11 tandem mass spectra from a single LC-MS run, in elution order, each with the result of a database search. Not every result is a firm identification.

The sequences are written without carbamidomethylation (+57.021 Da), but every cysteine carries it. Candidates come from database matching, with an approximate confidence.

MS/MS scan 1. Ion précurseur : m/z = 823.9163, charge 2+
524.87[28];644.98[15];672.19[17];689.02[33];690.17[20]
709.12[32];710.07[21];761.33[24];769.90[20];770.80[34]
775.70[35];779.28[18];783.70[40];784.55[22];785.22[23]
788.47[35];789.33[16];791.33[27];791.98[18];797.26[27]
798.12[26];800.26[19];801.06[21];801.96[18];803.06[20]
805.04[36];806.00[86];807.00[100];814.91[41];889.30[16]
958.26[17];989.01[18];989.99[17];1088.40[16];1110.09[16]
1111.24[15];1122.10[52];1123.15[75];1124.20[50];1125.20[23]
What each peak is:
1088.40 → y10
814.91 → prec-H2O(2+)
Peptide: LCGIDVGKDPTALCK - toss-up

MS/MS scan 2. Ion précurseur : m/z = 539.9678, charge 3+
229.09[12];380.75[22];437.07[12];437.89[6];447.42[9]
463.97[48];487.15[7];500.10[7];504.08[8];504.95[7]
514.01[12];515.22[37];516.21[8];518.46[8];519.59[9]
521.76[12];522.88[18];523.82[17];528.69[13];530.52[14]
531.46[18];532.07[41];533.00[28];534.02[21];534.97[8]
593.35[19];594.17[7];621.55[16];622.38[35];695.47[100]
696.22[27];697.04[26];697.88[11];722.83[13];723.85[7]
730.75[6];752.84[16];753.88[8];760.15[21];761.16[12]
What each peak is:
760.15 → y6
380.75 → y6(2+)
437.07 → y7(2+) +I
487.15 → y8(2+) +V
515.22 → y9(2+) +G
593.35 → y11(2+) +VG
621.55 → y12(2+) +G
695.47 → y13(2+) +F
463.97 → y13(3+)
752.84 → y14(2+) +D
229.09 → b2 +LD
532.07 → b5 +FGV
514.01 → b5-H2O
504.08 → a5
761.16 → y6 isotope
Peptide: LDFGVGGVIPIHTHR - near certain
Monoisotopic mass: 1616.8787 Da; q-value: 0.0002; Order not shown by the fragments: P10-R15

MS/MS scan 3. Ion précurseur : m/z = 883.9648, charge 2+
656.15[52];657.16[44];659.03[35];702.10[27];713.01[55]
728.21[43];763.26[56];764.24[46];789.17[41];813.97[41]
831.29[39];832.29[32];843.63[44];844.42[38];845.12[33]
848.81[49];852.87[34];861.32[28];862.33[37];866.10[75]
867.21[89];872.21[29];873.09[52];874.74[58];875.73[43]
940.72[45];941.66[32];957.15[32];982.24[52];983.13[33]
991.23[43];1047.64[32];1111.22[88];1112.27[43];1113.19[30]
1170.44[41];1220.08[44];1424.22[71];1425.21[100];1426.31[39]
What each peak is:
659.03 → y5
982.24 → y8 +PLL
1111.22 → y9 +E
1424.22 → y12 +PTD
763.26 → y13(2+) +T
656.15 → b6
874.74 → prec-H2O(2+)
983.13 → y8 isotope
1112.27 → y9 isotope
Peptide: KLTPTDEPLLYDSFK - very likely
Monoisotopic mass: 1765.9138 Da; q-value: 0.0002; Order not shown by the fragments: K1-L2, P4-D6, P8-L10, Y11-K15

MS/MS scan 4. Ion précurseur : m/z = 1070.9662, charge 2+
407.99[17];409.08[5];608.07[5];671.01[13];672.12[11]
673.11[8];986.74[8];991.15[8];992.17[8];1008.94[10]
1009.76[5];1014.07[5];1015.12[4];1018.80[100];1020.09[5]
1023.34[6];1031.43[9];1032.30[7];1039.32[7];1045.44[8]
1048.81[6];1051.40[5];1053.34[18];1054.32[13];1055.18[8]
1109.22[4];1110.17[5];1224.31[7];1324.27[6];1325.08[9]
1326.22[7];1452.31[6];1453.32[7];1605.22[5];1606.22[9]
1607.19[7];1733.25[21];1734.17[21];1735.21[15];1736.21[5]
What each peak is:
407.99 → y3 +PEY
1109.22 → y9
409.08 → y3 isotope
Peptide: NEEGNFNLNQM(ox)NAIQPEY - toss-up

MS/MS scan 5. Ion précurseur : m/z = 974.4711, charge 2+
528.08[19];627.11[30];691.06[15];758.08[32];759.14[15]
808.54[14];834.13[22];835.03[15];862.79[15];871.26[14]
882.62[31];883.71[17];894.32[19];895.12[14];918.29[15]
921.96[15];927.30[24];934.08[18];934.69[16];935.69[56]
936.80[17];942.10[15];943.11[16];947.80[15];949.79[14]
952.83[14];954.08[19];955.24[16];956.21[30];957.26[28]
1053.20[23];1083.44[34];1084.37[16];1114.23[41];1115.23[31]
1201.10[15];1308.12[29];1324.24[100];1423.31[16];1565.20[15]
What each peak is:
1114.23 → y10
1115.23 → y10 isotope
Peptide: GINVFDTSPYYGGTLSEK - toss-up

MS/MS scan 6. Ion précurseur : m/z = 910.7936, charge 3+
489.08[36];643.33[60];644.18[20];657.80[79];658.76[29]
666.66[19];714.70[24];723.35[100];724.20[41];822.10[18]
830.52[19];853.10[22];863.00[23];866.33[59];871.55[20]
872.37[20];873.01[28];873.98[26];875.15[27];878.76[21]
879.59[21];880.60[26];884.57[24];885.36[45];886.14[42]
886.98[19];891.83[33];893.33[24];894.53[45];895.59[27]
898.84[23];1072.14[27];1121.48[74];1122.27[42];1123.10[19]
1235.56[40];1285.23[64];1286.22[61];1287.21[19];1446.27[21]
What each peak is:
489.08 → y4
873.01 → y8
1285.23 → y12
643.33 → y12(2+)
666.66 → b11(2+)
723.35 → b12(2+) +L
1121.48 → b20(2+)
1235.56 → b22(2+) +DL
872.37 → y16-H2O(2+)
822.10 → b7-H2O
1072.14 → b19(2+) or y10-NH3
1286.22 → y12 isotope
Peptide: HLQQEGFEVTYLPVESDGLVDLNK - very likely
Monoisotopic mass: 2729.3548 Da; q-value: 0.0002; Order not shown by the fragments: H1-Y11, P13-S16, D17-V20, D21-L22, N23-K24

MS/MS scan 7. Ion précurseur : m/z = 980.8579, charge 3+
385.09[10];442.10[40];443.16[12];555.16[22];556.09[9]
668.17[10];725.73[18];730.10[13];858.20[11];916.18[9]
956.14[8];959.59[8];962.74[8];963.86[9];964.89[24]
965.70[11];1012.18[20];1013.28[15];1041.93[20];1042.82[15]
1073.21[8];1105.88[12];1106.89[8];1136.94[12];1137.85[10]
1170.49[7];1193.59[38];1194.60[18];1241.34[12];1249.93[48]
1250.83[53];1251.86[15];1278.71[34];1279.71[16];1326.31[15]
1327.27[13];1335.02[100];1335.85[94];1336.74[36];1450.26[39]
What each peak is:
385.09 → y3 +LPR
442.10 → y4 +G
555.16 → y5 +L
668.17 → y6 +I
1041.93 → y20(2+)
1105.88 → y21(2+) +K
1170.49 → y22(2+) +E
730.10 → b6
858.20 → b7 +K
1073.21 → b20(2+)
1136.94 → b21(2+) +Q
1193.59 → b22(2+) +I
1249.93 → b23(2+) +L
1278.71 → b24(2+) +G
1335.02 → b25(2+) +L
964.89 → y18(2+) or b18(2+)
1012.18 → y9 or b9
1241.34 → b23-NH3(2+) or b23-H2O(2+)
443.16 → y4 isotope
556.09 → y5 isotope
Peptide: VIQFLEKPGGADLEGM(ox)QVDTQILGLPR - very likely
Monoisotopic mass: 2939.5426 Da; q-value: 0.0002; Order not shown by the fragments: V1-L5, P8-T20, P26-R27

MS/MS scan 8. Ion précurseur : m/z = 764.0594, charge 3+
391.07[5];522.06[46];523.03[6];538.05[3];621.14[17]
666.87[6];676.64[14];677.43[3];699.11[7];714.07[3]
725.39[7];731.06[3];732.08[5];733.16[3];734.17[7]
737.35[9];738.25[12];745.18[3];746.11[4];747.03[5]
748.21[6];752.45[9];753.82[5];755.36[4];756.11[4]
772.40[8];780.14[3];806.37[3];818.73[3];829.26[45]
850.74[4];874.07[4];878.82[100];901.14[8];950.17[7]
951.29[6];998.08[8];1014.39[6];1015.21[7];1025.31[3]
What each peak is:
772.40 → y15(2+)
829.26 → y16(2+) +N
737.35 → b15(2+)
Peptide: VYPEGSNEAVEIGAGDLVVFPK - very likely
Monoisotopic mass: 2289.1529 Da; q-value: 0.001; Order not shown by the fragments: V1-S6, E8-G15, D16-K22

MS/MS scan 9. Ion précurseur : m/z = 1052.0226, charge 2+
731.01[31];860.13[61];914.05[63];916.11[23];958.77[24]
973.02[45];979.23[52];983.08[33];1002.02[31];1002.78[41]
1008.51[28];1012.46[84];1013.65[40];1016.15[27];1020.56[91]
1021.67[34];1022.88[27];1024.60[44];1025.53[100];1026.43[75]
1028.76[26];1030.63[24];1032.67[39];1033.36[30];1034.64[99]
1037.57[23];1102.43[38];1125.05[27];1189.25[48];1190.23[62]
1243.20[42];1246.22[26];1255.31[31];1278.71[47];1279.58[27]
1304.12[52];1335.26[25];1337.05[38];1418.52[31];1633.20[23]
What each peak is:
731.01 → y7
860.13 → y8 +E
973.02 → y9 +I
1102.43 → y10 +E
1189.25 → y11 +S
914.05 → b9
1243.20 → b12 +SEI
Peptide: GGLEIDTDISEIEAEDGLVK - very likely
Monoisotopic mass: 2102.0267 Da; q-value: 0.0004; Order not shown by the fragments: G1-I9, A14-K20

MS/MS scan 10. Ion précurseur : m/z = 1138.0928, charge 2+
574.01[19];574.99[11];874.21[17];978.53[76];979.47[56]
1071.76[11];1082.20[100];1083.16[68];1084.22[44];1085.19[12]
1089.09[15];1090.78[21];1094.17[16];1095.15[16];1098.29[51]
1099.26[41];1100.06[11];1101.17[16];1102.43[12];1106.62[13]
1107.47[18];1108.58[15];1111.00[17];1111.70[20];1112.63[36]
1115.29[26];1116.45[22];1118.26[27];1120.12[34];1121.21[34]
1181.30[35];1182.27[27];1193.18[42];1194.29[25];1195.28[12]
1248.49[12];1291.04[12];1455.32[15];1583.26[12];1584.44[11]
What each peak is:
574.01 → y6
1082.20 → y11
1181.30 → y12 +V
978.53 → y19(2+)
1094.17 → b10
1193.18 → b11 +V
1083.16 → y11 isotope
1182.27 → y12 isotope
1194.29 → b11 isotope
Peptide: YGVPLYGASWVPLNAIGSPDAK - very likely
Monoisotopic mass: 2274.1685 Da; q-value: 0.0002; Order not shown by the fragments: Y1-V3, P4-W10, P12-I16, G17-K22

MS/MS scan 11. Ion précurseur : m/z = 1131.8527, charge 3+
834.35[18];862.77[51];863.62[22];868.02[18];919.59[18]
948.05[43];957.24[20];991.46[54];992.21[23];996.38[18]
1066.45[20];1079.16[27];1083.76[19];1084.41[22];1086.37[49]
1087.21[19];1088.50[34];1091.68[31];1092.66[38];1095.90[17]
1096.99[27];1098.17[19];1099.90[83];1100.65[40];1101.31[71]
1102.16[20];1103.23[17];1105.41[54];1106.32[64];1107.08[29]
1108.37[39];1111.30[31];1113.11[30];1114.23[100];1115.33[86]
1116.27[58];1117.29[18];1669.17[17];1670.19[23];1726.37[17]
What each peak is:
834.35 → y13(2+)
862.77 → y14(2+) +G
919.59 → y15(2+) +L
948.05 → y16(2+) +G
991.46 → y17(2+) +S
1105.41 → y19(2+) +DI
996.38 → b8
Peptide: M(ox)SFEEQDLTSDISGLGPFELEALQDWEYK - very likely
Monoisotopic mass: 3392.5282 Da; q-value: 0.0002; Order not shown by the fragments: M1-L8, T9-S10, D11-I12, P17-K29

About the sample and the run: Peptides were generated by digestion with trypsin. MS/MS fragmentation: CID. Low-resolution MS/MS; allow 0.5 m/z on fragment masses.